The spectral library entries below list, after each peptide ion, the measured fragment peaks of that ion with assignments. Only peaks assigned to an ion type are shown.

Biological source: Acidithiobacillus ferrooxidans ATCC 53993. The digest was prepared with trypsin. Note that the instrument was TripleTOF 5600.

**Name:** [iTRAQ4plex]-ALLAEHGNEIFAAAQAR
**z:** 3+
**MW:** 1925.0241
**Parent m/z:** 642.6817
m/z (Th)	I	label
110.072	55	imm. H
120.082	9	imm. F
145.110	14	cleaved tag
158.095	6	y1-NH3+
175.121	14	y1+
188.154	7	a1+
216.148	26	b1+
219.114	5	FA internal
229.130	5	y2-NH3+
246.161	7	y2+
290.149	11	FAA internal
301.236	8	a2+
309.128	9	HGN internal
329.229	41	b2+
357.182	10	y3-NH3+
361.188	7	FAAA internal
414.319	18	a3+
442.312	48	b3+
445.251	16	y4+
513.352	46	b4+
516.288	31	y5+
587.319	48	y6+
734.393	100	y7+
779.450	25	b6+
836.472	19	b7+
847.479	38	y8+
922.518	13	a8+
950.515	27	b8+
958.503	12	y9-H2O+
976.528	22	y9+
1062.547	6	b9-NH3+
1079.557	42	b9+
1090.564	27	y10+
1129.561	6	y11-H2O+
1147.588	45	y11+
1164.647	9	a10+
1192.644	8	b10+
ID confidence: confident

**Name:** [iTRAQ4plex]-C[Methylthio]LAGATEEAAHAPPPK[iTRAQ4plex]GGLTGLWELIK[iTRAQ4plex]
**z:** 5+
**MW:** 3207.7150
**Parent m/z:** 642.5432
m/z (Th)	I	label
110.071	53	imm. H
159.089	43	imm. W
291.214	100	y1+
294.108	15	b1+
404.297	74	y2+
407.187	21	b2+
478.232	28	b3+
517.390	30	y3+
535.259	37	b4+
606.286	37	b5+
707.326	15	b6+
836.365	36	b7+
965.409	38	b8+
1036.449	39	b9+
1107.473	57	b10+
1244.563	20	b11+
ID confidence: confident

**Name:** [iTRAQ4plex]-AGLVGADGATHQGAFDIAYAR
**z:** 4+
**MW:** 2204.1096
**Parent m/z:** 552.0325
m/z (Th)	I	label
110.073	43	imm. H
120.082	28	imm. F
136.076	18	imm. Y
158.094	8	y1-NH3+
175.119	22	y1+
216.146	15	b1+
229.128	18	y2-NH3+
246.154	12	y2+
273.169	33	b2+
358.256	100	a3+
386.254	97	b3+
392.185	15	y3-NH3+
409.217	36	y3+
419.228	7	IAYA internal
463.229	6	y4-NH3+
480.252	69	y4+
485.319	36	b4+
542.338	45	b5+
585.377	7	a6+
593.343	38	y5+
613.373	12	b6+
631.320	8	b13-H2O++
708.359	19	y6+
728.399	16	b7+
785.423	14	b8+
855.433	6	y7+
856.458	20	b9+
939.493	14	b10-H2O+
957.498	13	b10+
983.490	29	y9+
1093.553	9	y10-H2O+
1094.528	9	y10-NH3+
1111.553	19	y10+
1222.622	7	b12+
1279.650	10	b13+
ID confidence: confident

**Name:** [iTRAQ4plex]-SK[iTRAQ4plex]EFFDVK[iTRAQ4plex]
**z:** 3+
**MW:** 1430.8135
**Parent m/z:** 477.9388
m/z (Th)	I	label
145.110	26	cleaved tag
232.145	13	b1+
274.187	13	y1-NH3+
291.216	100	y1+
390.287	97	y2+
390.733	13	b4++
487.305	11	b2-NH3+
633.383	39	b3+
652.375	22	y4+
780.446	15	b4+
799.454	19	y5+
1042.542	29	b6+
ID confidence: confident